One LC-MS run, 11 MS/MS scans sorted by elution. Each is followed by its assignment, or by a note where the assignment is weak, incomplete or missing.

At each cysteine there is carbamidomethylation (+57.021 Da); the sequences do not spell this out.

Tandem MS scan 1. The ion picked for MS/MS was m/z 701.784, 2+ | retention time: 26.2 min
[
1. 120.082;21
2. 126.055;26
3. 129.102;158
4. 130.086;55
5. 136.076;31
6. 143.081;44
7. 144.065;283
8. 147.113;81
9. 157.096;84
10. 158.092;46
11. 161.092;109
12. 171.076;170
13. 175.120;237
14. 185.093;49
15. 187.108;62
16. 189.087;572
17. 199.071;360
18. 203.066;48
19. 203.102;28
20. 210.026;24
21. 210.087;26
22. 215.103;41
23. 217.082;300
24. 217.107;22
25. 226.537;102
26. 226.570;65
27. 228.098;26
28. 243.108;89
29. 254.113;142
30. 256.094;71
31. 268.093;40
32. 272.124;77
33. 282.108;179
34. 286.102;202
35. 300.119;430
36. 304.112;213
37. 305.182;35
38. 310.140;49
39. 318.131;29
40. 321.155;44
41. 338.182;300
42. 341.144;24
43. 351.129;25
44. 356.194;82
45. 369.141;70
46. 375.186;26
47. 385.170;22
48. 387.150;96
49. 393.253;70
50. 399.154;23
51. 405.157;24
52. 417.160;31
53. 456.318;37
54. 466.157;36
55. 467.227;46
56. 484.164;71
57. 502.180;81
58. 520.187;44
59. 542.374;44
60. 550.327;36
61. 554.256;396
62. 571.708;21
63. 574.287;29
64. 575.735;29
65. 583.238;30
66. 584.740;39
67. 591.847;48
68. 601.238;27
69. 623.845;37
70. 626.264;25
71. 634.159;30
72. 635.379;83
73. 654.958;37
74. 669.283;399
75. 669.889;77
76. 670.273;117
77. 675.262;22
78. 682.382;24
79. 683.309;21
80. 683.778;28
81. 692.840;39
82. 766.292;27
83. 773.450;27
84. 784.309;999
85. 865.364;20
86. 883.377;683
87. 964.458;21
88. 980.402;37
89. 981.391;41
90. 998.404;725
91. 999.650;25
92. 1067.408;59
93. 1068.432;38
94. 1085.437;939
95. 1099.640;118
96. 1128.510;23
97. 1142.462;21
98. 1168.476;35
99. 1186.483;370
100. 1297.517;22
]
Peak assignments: no ion series assigned
Assignment: not identified
Precursor neutral mass: 1401.553 Da

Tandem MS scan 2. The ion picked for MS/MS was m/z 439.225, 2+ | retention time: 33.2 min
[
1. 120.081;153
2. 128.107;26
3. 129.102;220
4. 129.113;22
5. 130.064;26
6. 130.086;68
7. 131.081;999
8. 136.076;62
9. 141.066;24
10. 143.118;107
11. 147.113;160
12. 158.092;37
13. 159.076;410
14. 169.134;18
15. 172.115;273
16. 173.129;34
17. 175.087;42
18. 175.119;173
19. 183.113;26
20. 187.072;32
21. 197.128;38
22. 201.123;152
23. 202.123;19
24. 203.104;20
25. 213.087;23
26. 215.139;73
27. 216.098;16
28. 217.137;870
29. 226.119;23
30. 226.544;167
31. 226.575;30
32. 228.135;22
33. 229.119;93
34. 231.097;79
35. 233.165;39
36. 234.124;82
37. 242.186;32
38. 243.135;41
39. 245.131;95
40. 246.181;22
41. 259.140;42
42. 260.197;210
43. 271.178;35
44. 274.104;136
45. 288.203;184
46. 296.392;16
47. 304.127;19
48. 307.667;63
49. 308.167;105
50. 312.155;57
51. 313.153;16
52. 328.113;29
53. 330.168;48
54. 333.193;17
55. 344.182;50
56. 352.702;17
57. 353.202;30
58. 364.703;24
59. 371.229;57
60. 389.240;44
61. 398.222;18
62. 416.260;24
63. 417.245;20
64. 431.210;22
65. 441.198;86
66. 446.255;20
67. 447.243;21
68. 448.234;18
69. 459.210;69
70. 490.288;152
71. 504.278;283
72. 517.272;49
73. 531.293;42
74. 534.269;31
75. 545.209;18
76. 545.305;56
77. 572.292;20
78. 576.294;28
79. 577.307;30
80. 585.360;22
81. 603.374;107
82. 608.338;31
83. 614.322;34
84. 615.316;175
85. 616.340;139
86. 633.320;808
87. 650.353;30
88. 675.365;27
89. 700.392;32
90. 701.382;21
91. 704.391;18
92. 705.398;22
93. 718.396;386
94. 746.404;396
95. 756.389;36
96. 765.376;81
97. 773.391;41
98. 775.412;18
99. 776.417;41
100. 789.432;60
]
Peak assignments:
129.113  imm(R)
158.092  y1-NH3
175.119  y1
217.137  a2
245.131  b2
271.178  y2-NH3
288.203  y2
312.155  internal LES-H2O
330.168  internal LES
364.703  y6-H2O^2+
417.245  y3
459.210  internal LESE
504.278  y4
633.320  y5
746.404  y6
Assignment: MLESELR
Conf.: 95%
Elemental formula: C36H64N10O13S
Precursor neutral mass: 876.435 Da
Probably mixed in: SADLTELK, 2+, precursor 438.74. Ions: y1 147.113, b2 159.076, y2 260.197, b3 274.104, y3 389.240, y4 490.288, y5 603.374, y6 718.396, y7 789.432

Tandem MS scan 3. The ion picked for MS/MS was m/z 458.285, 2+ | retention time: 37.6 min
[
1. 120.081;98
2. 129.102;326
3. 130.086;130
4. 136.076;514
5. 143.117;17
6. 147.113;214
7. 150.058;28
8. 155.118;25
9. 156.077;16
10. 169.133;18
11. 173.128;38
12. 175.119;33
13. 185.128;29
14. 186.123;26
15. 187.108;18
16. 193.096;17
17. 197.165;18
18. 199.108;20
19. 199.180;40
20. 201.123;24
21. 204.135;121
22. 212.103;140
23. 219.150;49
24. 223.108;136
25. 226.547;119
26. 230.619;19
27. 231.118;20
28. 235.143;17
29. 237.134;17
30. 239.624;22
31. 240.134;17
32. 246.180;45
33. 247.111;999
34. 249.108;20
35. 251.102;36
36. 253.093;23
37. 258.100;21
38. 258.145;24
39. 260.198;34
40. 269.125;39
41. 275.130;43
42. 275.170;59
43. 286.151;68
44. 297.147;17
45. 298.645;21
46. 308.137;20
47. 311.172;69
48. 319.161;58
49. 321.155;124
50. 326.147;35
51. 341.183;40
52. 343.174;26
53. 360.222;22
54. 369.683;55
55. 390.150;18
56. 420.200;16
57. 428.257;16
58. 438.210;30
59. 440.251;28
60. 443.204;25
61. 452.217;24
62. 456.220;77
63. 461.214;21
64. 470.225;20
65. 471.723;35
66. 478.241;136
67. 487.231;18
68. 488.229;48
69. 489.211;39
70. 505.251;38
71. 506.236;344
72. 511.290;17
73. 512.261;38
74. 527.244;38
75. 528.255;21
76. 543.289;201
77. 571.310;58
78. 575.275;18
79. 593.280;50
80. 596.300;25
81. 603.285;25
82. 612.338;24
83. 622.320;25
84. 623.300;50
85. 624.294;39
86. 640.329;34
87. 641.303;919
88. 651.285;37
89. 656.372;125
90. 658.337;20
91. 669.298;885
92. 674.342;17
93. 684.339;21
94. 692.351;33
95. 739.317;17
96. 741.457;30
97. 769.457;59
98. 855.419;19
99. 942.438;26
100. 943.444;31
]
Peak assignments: no ion series assigned
Assignment: unknown
Precursor neutral mass: 914.555 Da

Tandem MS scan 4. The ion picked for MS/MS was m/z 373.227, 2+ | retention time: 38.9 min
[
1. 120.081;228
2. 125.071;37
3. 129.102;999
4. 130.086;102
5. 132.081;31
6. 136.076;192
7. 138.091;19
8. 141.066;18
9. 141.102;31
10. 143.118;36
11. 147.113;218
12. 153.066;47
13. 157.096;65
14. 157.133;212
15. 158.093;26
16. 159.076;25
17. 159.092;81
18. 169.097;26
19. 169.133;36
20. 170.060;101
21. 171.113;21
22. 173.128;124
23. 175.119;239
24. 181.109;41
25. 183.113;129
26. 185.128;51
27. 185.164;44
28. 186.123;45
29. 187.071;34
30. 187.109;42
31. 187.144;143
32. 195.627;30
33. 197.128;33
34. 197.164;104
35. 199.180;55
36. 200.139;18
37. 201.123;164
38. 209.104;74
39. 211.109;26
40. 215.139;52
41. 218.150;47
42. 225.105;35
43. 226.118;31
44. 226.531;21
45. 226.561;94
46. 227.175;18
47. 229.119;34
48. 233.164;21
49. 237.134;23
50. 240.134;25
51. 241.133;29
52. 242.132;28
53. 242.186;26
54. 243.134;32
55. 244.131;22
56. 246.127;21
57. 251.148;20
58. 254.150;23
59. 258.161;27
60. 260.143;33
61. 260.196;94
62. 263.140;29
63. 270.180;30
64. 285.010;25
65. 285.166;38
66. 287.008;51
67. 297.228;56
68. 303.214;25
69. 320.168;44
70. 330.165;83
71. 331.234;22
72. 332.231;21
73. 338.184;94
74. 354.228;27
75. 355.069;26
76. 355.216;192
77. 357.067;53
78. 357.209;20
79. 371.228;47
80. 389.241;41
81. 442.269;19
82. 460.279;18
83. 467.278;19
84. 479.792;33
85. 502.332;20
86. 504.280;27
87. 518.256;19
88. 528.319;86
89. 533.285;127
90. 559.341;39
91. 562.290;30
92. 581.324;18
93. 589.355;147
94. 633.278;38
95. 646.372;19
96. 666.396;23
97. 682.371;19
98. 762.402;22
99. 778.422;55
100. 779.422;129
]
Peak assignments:
129.102  y1-H2O
130.086  y1-NH3
147.113  y1
173.128  a2
183.113  b2-H2O
201.123  b2
240.134  b3-H2O
242.186  y2-H2O
260.196  y2
357.209  y3-H2O
371.228  b4
581.324  b6-H2O
Assignment: LSGLDIK
Conf.: 35%
Other contenders: VLGTDLK (confidence 25%); another sequence or form (confidence 40%)
Precursor neutral mass: 744.439 Da

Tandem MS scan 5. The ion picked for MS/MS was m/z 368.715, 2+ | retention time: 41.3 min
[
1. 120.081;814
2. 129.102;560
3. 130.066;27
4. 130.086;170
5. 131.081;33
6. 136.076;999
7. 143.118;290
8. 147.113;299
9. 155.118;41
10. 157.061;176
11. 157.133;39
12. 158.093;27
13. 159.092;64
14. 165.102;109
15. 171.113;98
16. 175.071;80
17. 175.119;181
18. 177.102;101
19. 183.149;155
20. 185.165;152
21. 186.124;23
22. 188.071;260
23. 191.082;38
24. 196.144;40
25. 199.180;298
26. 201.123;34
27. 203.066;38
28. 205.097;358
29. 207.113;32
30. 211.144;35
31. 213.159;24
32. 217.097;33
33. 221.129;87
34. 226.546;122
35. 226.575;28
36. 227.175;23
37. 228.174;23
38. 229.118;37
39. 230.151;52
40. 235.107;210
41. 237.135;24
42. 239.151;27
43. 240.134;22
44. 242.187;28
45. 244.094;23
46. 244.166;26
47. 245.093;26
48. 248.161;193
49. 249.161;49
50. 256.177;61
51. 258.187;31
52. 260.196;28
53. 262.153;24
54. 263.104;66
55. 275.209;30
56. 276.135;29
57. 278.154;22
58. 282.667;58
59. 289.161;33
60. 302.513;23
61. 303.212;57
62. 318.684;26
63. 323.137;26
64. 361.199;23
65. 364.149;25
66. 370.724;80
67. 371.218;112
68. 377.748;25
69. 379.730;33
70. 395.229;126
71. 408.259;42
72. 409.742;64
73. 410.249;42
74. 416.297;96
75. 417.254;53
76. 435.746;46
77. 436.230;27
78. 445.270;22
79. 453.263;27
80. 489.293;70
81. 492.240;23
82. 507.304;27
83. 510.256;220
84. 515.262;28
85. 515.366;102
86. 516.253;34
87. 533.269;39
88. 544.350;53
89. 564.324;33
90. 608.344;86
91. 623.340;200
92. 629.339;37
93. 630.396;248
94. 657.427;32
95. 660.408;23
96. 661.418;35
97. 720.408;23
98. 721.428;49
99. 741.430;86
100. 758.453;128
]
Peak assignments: no ion series assigned
Assignment: not identified
Precursor neutral mass: 735.415 Da

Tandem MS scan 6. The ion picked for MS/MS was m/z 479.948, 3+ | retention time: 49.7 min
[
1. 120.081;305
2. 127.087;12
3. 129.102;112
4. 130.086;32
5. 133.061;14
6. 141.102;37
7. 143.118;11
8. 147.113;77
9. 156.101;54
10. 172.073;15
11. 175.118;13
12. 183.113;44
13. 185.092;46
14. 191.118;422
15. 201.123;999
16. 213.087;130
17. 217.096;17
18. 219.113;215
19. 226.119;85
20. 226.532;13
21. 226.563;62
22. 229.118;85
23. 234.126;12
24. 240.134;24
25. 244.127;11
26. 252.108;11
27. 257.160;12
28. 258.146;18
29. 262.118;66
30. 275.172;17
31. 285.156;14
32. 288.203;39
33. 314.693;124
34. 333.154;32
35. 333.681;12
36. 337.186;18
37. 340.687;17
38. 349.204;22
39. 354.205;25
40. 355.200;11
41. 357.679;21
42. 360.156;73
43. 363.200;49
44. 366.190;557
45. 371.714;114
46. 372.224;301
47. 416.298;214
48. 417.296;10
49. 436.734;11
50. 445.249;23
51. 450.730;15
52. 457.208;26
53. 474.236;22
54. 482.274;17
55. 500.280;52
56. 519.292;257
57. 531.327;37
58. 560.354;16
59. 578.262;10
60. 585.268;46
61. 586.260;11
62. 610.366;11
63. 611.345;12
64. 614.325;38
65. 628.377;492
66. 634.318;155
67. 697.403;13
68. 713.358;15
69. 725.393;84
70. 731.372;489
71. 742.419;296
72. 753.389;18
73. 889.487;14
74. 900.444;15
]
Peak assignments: no ion series assigned
Assignment: no confident match
Precursor neutral mass: 1436.822 Da

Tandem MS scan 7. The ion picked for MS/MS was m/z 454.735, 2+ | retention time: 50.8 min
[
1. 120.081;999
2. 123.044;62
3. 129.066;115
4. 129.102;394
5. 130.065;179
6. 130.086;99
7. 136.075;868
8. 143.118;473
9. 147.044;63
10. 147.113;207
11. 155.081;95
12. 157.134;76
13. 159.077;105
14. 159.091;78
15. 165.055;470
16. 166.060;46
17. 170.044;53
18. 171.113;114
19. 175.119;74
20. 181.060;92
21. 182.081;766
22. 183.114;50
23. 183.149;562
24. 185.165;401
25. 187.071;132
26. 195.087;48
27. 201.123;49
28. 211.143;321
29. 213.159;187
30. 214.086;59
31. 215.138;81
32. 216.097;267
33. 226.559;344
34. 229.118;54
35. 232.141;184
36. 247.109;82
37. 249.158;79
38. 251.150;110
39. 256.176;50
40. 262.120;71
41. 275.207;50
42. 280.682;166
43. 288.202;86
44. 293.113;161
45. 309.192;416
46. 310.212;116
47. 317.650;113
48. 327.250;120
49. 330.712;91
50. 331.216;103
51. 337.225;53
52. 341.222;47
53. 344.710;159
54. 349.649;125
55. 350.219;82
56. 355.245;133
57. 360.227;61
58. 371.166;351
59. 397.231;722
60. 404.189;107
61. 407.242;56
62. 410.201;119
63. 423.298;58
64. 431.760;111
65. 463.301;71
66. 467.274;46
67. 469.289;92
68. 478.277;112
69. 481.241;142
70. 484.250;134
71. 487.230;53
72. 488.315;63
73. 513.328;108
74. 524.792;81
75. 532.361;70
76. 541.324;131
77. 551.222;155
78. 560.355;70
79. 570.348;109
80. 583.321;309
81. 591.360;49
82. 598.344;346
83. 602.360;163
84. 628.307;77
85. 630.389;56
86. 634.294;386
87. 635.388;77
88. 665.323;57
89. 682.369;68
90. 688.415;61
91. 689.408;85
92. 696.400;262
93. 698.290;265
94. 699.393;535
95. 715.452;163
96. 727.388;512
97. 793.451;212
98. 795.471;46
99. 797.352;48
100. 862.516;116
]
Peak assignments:
136.075  imm(Y)
159.091  imm(W)
182.081  y1
256.176  b2
293.113  y2-H2O
327.250  a3
355.245  b3
513.328  a4
541.324  b4
570.348  a5
598.344  b5
699.393  a6
727.388  b6
Assignment: RVVWGEY
Conf.: 55%
Other contenders: another sequence or form (confidence 45%)
Precursor neutral mass: 907.455 Da
Probably mixed in: LVFM[+15.9949]GDGR, 2+, precursor 455.73. Ions: y1 175.119, b2 213.159, y2 232.141, b3 360.227, y4 404.189, y5 551.222, y6 698.290

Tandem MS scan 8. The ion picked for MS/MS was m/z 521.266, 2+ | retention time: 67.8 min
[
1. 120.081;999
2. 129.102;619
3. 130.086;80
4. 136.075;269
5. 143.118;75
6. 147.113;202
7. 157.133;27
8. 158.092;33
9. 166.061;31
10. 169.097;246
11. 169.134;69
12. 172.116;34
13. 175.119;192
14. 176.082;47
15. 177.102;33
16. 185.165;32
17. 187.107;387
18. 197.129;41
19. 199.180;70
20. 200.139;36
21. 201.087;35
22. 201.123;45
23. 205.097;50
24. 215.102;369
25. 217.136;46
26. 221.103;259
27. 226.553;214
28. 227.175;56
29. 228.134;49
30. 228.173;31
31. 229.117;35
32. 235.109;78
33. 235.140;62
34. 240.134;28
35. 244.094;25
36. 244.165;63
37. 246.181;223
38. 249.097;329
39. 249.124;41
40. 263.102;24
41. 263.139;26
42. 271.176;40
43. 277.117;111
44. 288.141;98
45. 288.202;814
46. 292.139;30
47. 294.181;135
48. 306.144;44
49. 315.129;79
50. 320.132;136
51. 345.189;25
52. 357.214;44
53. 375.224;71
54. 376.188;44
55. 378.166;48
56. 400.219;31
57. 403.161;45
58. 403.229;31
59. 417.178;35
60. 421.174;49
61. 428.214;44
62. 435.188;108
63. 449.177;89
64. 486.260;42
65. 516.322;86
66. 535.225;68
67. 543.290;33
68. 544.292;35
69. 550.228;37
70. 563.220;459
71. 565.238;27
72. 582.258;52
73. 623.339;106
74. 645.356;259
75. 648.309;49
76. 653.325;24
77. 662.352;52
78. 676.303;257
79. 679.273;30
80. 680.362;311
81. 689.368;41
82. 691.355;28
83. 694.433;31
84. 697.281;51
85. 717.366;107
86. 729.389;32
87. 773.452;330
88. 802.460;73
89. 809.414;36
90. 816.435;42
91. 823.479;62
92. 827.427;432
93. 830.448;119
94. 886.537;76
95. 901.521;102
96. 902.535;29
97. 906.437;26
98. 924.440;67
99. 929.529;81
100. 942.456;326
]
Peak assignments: no ion series assigned
Assignment: no confident match
Precursor neutral mass: 1040.517 Da

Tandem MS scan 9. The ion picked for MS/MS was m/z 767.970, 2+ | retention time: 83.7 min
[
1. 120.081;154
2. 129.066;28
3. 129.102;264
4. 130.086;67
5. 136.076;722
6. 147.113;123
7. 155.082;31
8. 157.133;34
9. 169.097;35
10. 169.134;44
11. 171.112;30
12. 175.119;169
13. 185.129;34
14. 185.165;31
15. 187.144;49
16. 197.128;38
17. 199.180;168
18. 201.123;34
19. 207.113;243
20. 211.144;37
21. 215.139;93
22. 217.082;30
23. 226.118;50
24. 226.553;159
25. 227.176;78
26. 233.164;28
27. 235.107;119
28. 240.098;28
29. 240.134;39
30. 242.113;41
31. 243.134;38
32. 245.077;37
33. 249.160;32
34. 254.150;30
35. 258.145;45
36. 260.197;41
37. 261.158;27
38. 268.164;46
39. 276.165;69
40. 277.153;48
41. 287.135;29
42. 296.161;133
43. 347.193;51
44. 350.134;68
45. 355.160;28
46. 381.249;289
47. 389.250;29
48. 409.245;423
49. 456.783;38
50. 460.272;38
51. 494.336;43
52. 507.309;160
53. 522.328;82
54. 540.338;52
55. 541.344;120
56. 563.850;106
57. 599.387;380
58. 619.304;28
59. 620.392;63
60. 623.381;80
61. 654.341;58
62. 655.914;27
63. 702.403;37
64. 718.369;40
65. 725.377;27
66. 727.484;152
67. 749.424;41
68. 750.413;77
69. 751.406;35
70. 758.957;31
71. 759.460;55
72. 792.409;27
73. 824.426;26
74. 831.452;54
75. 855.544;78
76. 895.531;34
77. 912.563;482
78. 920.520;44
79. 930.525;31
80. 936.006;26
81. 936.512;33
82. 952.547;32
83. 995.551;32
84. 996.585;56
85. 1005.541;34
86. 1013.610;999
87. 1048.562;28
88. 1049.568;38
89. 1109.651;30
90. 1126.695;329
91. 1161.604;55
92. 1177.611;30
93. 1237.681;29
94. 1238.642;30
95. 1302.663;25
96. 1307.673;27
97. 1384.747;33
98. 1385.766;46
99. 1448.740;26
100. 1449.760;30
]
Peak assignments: no ion series assigned
Assignment: none found
Precursor neutral mass: 1533.925 Da
Several fragments fit a peptide of similar m/z: YADEGTTIFM[+15.9949]TTHILEIAEK, 3+, precursor 767.04. Ions: y1 147.113, b2 235.107, y3 347.193, b3 350.134, y6 702.403, y8 952.547, y12 1448.740

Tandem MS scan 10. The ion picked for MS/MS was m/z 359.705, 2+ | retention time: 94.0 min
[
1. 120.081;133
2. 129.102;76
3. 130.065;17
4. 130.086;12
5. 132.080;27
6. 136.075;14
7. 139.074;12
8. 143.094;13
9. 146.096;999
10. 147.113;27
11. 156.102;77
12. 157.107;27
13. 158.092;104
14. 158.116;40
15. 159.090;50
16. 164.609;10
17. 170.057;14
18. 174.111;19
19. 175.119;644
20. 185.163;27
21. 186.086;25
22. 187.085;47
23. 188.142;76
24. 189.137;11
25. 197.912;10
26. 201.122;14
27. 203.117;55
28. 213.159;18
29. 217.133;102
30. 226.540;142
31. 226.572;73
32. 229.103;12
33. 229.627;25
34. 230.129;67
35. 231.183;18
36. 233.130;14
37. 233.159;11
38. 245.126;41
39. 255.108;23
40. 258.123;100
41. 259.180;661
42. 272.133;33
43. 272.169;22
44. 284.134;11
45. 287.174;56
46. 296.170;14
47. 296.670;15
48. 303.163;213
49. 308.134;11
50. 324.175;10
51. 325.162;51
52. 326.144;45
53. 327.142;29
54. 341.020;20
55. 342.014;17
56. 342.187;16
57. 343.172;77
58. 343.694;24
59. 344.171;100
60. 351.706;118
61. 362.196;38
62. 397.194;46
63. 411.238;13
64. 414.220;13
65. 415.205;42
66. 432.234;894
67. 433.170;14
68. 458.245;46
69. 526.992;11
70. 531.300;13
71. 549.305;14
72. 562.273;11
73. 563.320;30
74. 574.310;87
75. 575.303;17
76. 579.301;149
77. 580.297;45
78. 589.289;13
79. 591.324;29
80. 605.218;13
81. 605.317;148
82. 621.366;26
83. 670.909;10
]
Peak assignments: no ion series assigned
Assignment: unassigned
Precursor neutral mass: 717.395 Da

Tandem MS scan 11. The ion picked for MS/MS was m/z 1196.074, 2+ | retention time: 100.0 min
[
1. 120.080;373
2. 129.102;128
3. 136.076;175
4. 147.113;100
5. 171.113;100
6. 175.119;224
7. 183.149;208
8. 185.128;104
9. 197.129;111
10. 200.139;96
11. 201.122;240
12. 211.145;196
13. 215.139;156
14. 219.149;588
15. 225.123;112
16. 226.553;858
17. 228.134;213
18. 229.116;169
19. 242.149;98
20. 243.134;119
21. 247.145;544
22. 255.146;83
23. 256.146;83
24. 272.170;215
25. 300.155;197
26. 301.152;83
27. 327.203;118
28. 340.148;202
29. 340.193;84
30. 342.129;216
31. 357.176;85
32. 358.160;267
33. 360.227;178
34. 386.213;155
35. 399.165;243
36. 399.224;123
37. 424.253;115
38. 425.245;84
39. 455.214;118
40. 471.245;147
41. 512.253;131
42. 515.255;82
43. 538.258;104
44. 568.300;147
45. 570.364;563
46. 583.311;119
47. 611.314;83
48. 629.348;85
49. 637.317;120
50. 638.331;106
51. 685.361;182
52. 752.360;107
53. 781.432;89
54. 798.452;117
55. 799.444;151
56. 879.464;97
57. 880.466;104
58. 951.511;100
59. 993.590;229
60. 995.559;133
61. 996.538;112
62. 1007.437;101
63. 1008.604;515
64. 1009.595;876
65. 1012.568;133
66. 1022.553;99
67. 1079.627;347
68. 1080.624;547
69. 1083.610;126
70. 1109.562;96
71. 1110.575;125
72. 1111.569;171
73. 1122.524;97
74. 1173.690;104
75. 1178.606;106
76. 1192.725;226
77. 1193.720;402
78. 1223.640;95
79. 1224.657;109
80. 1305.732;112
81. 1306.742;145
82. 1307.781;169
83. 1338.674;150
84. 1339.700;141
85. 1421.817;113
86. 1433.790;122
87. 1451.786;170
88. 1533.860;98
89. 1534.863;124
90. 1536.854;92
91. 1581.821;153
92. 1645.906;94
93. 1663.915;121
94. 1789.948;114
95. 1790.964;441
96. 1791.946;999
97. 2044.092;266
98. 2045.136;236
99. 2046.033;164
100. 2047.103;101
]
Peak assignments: no ion series assigned
Assignment: unassigned
Precursor neutral mass: 2390.133 Da

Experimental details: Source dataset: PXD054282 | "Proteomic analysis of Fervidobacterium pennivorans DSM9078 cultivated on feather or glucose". The biological material was derived from Fervidobacterium pennivorans DSM 9078. Recorded for this sample: strain: DSM 9078; genome: CP003260. The proteins underwent trypsin digestion. Tandem mass spectra were obtained on Orbitrap Exploris 480.